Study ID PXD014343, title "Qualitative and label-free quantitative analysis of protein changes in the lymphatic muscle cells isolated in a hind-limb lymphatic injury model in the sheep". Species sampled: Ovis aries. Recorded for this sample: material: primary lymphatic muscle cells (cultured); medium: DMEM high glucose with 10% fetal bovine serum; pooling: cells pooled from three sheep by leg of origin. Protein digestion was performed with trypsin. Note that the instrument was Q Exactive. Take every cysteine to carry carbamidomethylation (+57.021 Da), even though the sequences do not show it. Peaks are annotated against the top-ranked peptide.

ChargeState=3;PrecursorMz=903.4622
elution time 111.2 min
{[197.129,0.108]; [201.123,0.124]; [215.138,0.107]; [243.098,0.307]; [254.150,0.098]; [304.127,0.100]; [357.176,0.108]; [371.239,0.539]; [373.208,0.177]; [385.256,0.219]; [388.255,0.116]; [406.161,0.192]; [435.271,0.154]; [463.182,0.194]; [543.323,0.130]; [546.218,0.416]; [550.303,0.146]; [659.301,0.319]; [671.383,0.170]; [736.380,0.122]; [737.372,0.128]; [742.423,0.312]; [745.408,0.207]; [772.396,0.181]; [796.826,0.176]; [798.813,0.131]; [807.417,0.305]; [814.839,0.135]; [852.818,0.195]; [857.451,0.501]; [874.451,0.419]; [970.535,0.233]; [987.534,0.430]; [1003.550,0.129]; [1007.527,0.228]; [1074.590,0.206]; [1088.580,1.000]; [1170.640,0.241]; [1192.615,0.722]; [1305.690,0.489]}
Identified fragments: y3 = 435.27, y4 = 550.30, y5 = 736.38, y6 = 807.42, y8 = 1007.53, y10 = 1192.62, y11 = 1305.69, y18-H2O^2 = 987.53, internal TSIA = 373.21
Hits:
#1 QDATSTITSIASNIIGQSLAWDFIR: strong
Modifications: none
Molecular formula: C119H190N32O40
Error: -6.2 ppm
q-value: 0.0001
Neutral mass: 2707.365 Da
Probably co-isolated: VAGTWYSLAMAASDISLLDAQSAPLR, charge 3, m/z 903.13; its peaks: y3 = 385.26, y5 = 543.32, y6 = 671.38, y7 = 742.42, y8 = 857.45, y9 = 970.54